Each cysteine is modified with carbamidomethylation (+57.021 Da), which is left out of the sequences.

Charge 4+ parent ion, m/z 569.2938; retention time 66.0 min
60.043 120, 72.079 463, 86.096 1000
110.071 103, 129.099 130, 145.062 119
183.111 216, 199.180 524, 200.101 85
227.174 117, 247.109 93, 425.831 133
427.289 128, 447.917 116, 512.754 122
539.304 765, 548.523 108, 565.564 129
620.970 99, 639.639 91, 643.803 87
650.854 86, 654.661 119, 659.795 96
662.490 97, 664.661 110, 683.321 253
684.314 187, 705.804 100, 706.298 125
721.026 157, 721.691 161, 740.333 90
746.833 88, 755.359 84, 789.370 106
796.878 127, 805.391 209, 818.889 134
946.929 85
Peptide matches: no confident match

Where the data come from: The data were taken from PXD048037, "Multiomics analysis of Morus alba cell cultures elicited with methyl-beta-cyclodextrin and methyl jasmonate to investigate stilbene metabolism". Sample source (organism): Morus alba. Sample conditions: material: suspension culture cells; extract: total protein, phenol extraction, tryptic digest. For digestion, trypsin was used. For these measurements the instrument was 6550 iFunnel Q-TOF LC/MS and fragmentation was done by CID.